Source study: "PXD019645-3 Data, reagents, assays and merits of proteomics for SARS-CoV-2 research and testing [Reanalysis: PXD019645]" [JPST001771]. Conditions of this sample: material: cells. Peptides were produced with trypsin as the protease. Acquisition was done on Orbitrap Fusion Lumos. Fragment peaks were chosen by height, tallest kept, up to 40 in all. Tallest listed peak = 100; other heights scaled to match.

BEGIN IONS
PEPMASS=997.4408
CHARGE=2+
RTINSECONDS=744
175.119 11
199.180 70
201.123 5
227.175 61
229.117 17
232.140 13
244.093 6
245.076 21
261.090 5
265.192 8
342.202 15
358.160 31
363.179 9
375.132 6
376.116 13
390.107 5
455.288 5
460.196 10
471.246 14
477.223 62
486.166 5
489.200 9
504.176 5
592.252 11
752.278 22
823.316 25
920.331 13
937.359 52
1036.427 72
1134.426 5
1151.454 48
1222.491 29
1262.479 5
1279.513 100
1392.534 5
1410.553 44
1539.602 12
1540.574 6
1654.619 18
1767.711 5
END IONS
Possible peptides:
* ILLDEMGADVNAC(cam)DNMGR: 99%
Modified residues: carbamidomethylation on C13
Chemical formula: C79H132N24O30S3
Monoisotopic mass: 1992.8703 Da
Precursor error: -1.6 ppm
Intensity explained: 97%
Bond coverage: 16 of 17
Neutral mass: 1992.867 Da
Fragment assignments: 175.12 -> y1, 232.14 -> y2, 363.18 -> y3, 477.22 -> y4, 592.25 -> y5, 752.28 -> y6, 823.32 -> y7, 937.36 -> y8, 1036.43 -> y9, 1151.45 -> y10, 1222.49 -> y11, 1279.51 -> y12, 1410.55 -> y13, 1539.60 -> y14, 1654.62 -> y15, 1767.71 -> y16, 227.18 -> b2, 455.29 -> b4, 460.20 -> y4-17, 920.33 -> y8-17, 1134.43 -> y10-17, 1262.48 -> y12-17, 1392.53 -> y13-18, 199.18 -> a2, 201.12 -> internal LD-28, 229.12 -> internal LD, 244.09 -> internal GAD, 245.08 -> internal DE, 261.09 -> internal EM, 342.20 -> internal LLD, 358.16 -> internal LDE, 375.13 -> internal MGAD, 376.12 -> internal DEM, 390.11 -> internal C(cam)DN, 471.25 -> internal LLDE, 489.20 -> internal LDEM